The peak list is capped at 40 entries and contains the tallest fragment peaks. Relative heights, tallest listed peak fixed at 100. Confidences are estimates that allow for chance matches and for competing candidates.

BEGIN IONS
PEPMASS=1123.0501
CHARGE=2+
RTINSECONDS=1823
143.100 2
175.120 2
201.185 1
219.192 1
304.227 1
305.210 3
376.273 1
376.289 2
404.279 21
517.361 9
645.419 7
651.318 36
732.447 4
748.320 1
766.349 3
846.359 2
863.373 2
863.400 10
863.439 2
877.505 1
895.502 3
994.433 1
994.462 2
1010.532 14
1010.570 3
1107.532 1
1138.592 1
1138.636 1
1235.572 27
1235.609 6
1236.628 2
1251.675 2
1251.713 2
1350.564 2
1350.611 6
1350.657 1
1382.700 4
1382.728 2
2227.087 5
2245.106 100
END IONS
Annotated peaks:
175.12: y1
651.32: y6
766.35: y7
863.40: y8
994.43: y9
1107.53: y10
1235.57: y12
1350.61: y13
404.28: b1
517.36: b2
645.42: b3
732.45: b4
895.50: b5
1010.53: b6
1138.59: b8
1251.68: b9
1382.73: b10
748.32: y7-H2O
846.36: y8-NH3
877.51: b5-H2O
376.29: a1
2245.11: precursor
305.21: intact tag
Proposed sequence: (itraq8)-VLQSYN(deam)GAIMPN(deam)GGQSFR
ID confidence: confident, 99%
Could also be: none
Chemical formula: C91[13C]7H153N26[15N]O31S | Backbone bonds with an ion: 12 of 17 | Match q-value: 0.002 | Neutral mass: 2244.086 Da

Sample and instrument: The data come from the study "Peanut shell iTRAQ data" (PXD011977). Source species: Arachis hypogaea. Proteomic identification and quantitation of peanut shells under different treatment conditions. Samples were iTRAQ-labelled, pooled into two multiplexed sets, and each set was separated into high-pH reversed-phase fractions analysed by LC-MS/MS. Recorded for this sample: run type: fraction series; material: shell; extract: high-pH reversed-phase peptide fraction; itraq channels: mixed treatment conditions. Peptides were generated by digestion with trypsin. The data come from TripleTOF 5600.